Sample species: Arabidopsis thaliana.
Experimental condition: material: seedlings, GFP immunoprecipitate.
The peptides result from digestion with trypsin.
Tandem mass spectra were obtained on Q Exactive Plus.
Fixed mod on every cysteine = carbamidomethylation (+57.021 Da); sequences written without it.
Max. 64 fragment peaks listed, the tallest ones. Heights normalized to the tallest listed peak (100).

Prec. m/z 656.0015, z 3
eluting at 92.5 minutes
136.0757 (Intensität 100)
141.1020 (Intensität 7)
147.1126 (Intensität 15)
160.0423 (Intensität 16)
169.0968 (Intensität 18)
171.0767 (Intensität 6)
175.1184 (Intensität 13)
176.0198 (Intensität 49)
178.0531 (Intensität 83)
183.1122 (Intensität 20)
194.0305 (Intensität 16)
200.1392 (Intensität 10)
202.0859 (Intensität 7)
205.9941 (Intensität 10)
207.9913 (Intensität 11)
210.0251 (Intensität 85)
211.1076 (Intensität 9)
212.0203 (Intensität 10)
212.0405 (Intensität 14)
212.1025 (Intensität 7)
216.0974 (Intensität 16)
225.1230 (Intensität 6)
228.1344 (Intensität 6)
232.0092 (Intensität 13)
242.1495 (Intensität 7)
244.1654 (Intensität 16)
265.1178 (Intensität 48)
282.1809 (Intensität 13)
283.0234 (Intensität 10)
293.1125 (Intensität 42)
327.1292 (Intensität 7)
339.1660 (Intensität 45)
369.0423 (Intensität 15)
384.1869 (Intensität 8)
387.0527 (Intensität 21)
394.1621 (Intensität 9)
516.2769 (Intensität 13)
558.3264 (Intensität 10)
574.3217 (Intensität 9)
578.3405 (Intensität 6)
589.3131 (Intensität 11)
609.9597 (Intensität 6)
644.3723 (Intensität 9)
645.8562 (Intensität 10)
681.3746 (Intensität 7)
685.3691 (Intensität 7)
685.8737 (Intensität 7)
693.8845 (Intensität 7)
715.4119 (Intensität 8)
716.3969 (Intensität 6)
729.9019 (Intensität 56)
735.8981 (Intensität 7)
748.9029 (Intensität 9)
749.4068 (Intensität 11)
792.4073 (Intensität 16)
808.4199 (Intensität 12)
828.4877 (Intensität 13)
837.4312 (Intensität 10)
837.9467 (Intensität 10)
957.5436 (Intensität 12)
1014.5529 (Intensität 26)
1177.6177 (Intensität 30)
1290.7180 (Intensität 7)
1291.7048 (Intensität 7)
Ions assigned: 136.0757 -> imm. Y; 729.9019 -> y14++; 265.1178 -> a2+; 293.1125 -> b2+; 1177.6177 -> y11+; 1014.5529 -> y10+; 244.1654 -> y2+; 147.1126 -> y1+; 828.4877 -> y8+; 516.2769 -> y5+; 282.1809 -> internal PAL; 957.5436 -> y9+; 589.3131 -> y11++; 645.8562 -> y12++; 394.1621 -> b3+; 644.3723 -> y6+; 384.1869 -> internal TNPA; 715.4119 -> y7+; 681.3746 -> y13++; 1290.7180 -> y12+
Likeliest peptide: YETNPALYGELAKGQSPK
How sure: 99%
Could also be: none
Modifications: none
Formula: C88H136N22O29
Precursor error: -0.9 ppm
Intensity explained: 40%
Bonds covered: 14 of 17
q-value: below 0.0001
Order taken from the database: Y1-E2, G14-S16